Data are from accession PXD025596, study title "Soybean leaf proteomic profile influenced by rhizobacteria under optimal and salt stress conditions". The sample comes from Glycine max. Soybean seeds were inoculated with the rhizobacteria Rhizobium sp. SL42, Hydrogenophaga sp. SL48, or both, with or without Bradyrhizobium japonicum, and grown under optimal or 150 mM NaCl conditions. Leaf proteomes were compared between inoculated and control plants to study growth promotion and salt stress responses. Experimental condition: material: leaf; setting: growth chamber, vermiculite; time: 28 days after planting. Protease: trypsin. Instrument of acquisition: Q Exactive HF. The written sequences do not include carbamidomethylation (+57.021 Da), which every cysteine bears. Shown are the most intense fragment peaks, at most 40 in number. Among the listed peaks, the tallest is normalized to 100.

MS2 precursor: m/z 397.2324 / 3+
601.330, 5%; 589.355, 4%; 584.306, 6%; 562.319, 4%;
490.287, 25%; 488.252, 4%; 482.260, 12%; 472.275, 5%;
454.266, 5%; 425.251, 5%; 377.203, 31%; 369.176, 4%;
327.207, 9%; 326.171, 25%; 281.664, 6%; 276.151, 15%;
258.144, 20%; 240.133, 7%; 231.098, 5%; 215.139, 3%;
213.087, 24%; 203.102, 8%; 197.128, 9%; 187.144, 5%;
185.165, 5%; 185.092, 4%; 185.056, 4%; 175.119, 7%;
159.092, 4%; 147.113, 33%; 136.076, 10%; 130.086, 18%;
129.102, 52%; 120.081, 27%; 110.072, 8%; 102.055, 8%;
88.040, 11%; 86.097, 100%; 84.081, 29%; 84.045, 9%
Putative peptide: FKPDLVITEK
Assignment confidence: confident
Also possible: n/a
Theoretical neutral mass: 1188.6754 Da
Share of listed intensity explained: 85%
Bonds covered: 6 of 9
Fragment annotation:
601.330, 5% "b5"; 589.355, 4% "y5"; 584.306, 6% "b5-17"; 562.319, 4% "n/a";
490.287, 25% "y4"; 488.252, 4% "b4"; 482.260, 12% "n/a"; 472.275, 5% "y4-18";
454.266, 5% "internal KPDL"; 425.251, 5% "n/a"; 377.203, 31% "y3"; 369.176, 4% "n/a";
327.207, 9% "n/a"; 326.171, 25% "internal PDL"; 281.664, 6% "n/a"; 276.151, 15% "y2";
258.144, 20% "y2-18"; 240.133, 7% "n/a"; 231.098, 5% "internal TE"; 215.139, 3% "internal IT";
213.087, 24% "internal PD"; 203.102, 8% "internal TE-28"; 197.128, 9% "internal IT-18"; 187.144, 5% "internal IT-28";
185.165, 5% "n/a"; 185.092, 4% "internal PD-28"; 185.056, 4% "n/a"; 175.119, 7% "n/a";
159.092, 4% "n/a"; 147.113, 33% "y1"; 136.076, 10% "n/a"; 130.086, 18% "y1-17";
129.102, 52% "y1-18"; 120.081, 27% "imm(F)"; 110.072, 8% "n/a"; 102.055, 8% "imm(E)";
88.040, 11% "imm(D)"; 86.097, 100% "imm(L/I)"; 84.081, 29% "imm(K-17)"; 84.045, 9% "imm(E-18)"